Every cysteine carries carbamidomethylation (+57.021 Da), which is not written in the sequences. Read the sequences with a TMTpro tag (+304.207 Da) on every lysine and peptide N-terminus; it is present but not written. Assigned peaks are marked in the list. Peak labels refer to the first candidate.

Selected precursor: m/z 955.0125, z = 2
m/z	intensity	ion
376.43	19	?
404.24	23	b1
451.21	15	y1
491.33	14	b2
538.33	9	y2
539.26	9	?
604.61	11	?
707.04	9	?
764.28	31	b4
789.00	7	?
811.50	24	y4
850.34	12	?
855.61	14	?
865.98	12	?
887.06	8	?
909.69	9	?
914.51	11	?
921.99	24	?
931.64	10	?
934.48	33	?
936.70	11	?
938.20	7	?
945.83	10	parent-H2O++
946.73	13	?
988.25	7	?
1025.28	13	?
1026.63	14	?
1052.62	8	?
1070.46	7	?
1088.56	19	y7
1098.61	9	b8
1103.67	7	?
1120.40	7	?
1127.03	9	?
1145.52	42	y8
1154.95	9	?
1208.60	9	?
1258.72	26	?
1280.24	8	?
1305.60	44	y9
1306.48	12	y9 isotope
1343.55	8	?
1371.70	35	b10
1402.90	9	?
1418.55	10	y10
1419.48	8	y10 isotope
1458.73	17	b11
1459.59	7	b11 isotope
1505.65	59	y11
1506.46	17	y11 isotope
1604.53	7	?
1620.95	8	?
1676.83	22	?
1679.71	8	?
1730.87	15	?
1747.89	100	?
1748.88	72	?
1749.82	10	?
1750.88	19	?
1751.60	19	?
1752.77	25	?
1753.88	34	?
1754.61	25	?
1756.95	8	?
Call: VSLCGGGYCISK, probability 99%
Modifications: only the fixed ones | Precursor mass error: +0.5 ppm | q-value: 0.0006 | Source protein: Retinol dehydrogenase 7 (Rdh7, O88451) | Residues: 168-179 | Organism: Mus musculus | Measured neutral mass: 1908.010 Da

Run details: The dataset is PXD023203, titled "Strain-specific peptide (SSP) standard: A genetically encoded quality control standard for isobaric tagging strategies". The sample under study is from Mus musculus. Conditions of this sample: material: liver; mixed channels: liver from 8 mouse strains (129S1/SvImJ, A/J, C57BL/6J, CAST/EiJ, NOD/ShiLtJ, NZO/HlLtJ, PWK/PhJ, WSB/EiJ). The digesting enzyme was trypsin. Instrument: Orbitrap Eclipse, CID. Fragment masses are of low resolution, good to about 0.5 m/z.